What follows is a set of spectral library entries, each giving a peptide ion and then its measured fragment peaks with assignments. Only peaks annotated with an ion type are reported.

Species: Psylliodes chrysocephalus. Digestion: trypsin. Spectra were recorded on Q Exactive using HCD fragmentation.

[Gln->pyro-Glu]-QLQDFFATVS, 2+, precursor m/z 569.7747
86.10: 94 <Imm-L/I>; 101.07: 12 <Imm-Q>; 106.05: 85 <y1>
120.08: 66 <Imm-F>; 173.09: 9 <internal AT>; 197.13: 36 <a2>
201.12: 18 <internal TV>; 205.12: 34 <y2>; 225.12: 16 <b2>
295.14: 11 <internal FF>; 353.18: 50 <b3>; 468.21: 100 <b4>
615.28: 47 <b5>
P(correct): 99%

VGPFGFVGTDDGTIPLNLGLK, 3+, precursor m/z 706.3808
147.11: 4 <y1>; 183.15: 5 <internal IP-CO>; 211.14: 4 <internal IP>
254.15: 2 <b3>; 302.15: 3 <internal GPF>; 317.22: 5 <y3>
325.19: 8 <internal PLN>; 373.22: 4 <a4>; 377.74: 39 <y7²⁺>
383.21: 4 <b4-H2O>; 389.13: 3 <internal GTDD>; 401.22: 2 <b4>
430.30: 4 <y4>; 434.29: 2 <y8²⁺>; 438.27: 3 <internal IPLN>
449.22: 2 <internal PFGF>; 495.29: 4 <internal PLNLG>; 544.35: 10 <y5>
577.32: 5 <a6>; 605.31: 13 <b6>; 608.38: 4 <internal PLNLGL>
657.43: 9 <y6>; 676.39: 4 <a7>; 704.38: 11 <b7>
754.48: 100 <y7>; 867.57: 6 <y8>; 977.47: 2 <b10>
1149.52: 2 <b12>; 1232.56: 15 <b13-H2O>; 1250.57: 5 <b13>
P(correct): 99%

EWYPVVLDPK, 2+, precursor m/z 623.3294
86.10: 66 <Imm-L/I>; 102.06: 13 <a1>; 129.10: 22 <y1-H2O>
136.08: 100 <Imm-Y>; 147.11: 17 <y1>; 159.09: 7 <Imm-W>
169.13: 20 <internal PV-CO>; 197.13: 26 <internal PV>; 201.12: 15 <internal LD-CO>
226.16: 10 <y2-H2O>; 229.12: 6 <internal LD>; 233.13: 8 <internal YP-CO>
244.17: 92 <y2>; 261.12: 6 <internal YP>; 288.13: 38 <a2>
296.20: 16 <internal PVV>; 298.12: 35 <b2-H2O>; 316.13: 37 <b2>
359.19: 7 <y3>; 384.24: 11 <y7²⁺>; 461.18: 5 <b3-H2O>
472.28: 8 <y4>; 524.31: 47 <internal PVVLD>; 571.35: 10 <y5>
767.47: 63 <y7>; 930.53: 15 <y8>
P(correct): 99%

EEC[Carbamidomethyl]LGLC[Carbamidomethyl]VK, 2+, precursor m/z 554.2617
84.04: 8 <Imm-E-H2O>; 84.08: 12 <Imm-K-NH3>; 86.10: 47 <Imm-L/I>
102.06: 12 <a1>; 129.10: 46 <y1-H2O>; 130.09: 12 <y1-NH3>
133.04: 59 <Imm-C(cam)>; 147.11: 23 <y1>; 171.11: 7 <internal LG>
231.10: 25 <a2>; 241.08: 20 <b2-H2O>; 246.13: 19 <internal C[Carbamidomethyl]L-CO>
246.18: 12 <y2>; 259.09: 13 <b2>; 274.12: 8 <internal C[Carbamidomethyl]L>
331.14: 17 <internal C[Carbamidomethyl]LG>; 401.11: 65 <b3-H2O>; 406.21: 30 <y3>
419.12: 10 <b3>; 425.22: 9 <y7²⁺>; 514.19: 4 <b4-H2O>
519.30: 13 <y4>; 571.22: 7 <b5-H2O>; 576.32: 100 <y5>
689.40: 35 <y6>; 849.43: 24 <y7>
P(correct): 99%

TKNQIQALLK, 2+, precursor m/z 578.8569
84.04: 5 <Imm-Q-NH3>; 84.08: 13 <Imm-K-NH3>; 86.10: 38 <Imm-L/I>
129.10: 100 <y1-H2O>; 130.09: 10 <y1-NH3>; 147.11: 39 <y1>
212.14: 11 <b2-H2O>; 230.15: 35 <b2>; 260.20: 30 <y2>
373.28: 6 <y3>; 444.32: 8 <y4>; 528.33: 13 <y9²⁺>
570.34: 11 <parent-NH3²⁺>; 572.38: 10 <y5>; 685.46: 12 <y6>
813.52: 12 <y7>; 897.51: 5 <b8>; 910.54: 5 <y8-NH3>
927.56: 54 <y8>
P(correct): 99%